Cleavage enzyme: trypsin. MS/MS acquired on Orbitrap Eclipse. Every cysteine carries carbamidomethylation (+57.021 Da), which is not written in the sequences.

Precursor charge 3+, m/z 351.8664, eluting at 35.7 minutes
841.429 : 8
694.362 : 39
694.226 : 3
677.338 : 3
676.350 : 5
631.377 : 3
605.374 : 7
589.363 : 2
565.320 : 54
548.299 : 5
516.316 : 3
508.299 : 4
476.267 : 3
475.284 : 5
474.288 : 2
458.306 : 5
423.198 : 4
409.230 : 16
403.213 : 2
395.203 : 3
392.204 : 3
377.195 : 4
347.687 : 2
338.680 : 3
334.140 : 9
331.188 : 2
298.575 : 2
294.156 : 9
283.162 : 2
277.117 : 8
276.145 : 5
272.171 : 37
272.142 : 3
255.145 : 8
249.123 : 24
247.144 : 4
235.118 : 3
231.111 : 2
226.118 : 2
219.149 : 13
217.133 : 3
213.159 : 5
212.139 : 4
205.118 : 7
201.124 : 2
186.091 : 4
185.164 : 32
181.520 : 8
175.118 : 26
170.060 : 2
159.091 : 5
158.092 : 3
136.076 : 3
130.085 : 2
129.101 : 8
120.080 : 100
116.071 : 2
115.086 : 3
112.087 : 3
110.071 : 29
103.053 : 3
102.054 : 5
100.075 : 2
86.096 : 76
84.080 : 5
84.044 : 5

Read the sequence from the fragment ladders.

Precursor neutral mass is 1052.577 Da (m/z 351.8664, charge state 3+).

From a start of water plus a proton (19.018), the y ions read from the C-terminal end:
y1 175.118: +156.100 = R
y2 272.171: +97.053 = P
y3 409.230: +137.059 = H
y4 508.299: +99.069 = V
y5 565.320: +57.021 = G
y6 694.362: +129.042 = E
y7 841.429: +147.067 = F
Step from the final y ion to the whole peptide (MH+): 212.16 = possibly L/I + V

Reading, N- to C-terminus: [212.16]FEGVHPR (unresolved stretches are given as masses).

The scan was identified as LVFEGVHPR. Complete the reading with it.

212.16: LV, 212.152 by calculation
Peptide mass: 1052.577 Da (calculated).

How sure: 99%
Peak labels:
175.118  y1
272.171  y2
409.230  y3
205.118  y3 2+
508.299  y4
565.320  y5
283.162  y5 2+
694.362  y6
347.687  y6 2+
841.429  y7
213.159  b2
158.092  y1-NH3
255.145  y2-NH3
392.204  y3-NH3
548.299  y5-NH3
676.350  y6-H2O
677.338  y6-NH3
338.680  y6-H2O 2+
185.164  a2
219.149  internal VF-CO
235.118  internal HP
247.144  internal VF
249.123  internal FE-CO
277.117  internal FE
294.156  internal GVH
334.140  internal FEG
423.198  internal EGVH
84.044  imm. E-H2O
86.096  imm. L/I
102.054  imm. E
110.071  imm. H
112.087  imm. R-NH3
120.080  imm. F